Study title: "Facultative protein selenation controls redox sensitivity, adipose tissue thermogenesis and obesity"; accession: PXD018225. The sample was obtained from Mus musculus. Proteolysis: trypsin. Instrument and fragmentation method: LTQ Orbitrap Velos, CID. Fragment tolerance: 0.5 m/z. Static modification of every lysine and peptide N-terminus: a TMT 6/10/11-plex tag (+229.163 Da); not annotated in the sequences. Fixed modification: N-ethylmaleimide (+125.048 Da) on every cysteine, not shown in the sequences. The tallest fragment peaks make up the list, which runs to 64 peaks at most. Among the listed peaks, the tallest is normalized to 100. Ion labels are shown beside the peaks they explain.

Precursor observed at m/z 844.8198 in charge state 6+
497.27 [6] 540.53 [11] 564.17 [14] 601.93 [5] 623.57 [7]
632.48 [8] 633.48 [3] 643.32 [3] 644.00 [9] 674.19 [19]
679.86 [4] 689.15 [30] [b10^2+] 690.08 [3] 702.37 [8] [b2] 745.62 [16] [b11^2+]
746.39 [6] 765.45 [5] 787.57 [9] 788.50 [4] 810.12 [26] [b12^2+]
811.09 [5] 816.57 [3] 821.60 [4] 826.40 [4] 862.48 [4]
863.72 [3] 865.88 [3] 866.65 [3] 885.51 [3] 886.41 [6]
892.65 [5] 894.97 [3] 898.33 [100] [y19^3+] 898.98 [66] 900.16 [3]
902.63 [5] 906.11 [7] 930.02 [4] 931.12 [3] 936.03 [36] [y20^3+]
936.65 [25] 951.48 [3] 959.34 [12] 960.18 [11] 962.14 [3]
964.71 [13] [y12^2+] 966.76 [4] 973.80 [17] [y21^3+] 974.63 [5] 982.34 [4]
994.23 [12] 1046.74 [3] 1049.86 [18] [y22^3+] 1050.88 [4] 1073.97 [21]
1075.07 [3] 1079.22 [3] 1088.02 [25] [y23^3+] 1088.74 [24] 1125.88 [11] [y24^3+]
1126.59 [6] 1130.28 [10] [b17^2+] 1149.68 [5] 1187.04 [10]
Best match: KDGSASGTTLLEALDCILPPTRPTDKPLRLPLQDVYK, very likely
Mods: only the fixed ones | Monoisotopic mass: 5062.8552 Da | Matched intensity: 43% | Bonds covered: 11 of 36 | From protein: Elongation factor 1-alpha 1 (Eef1a1, P10126)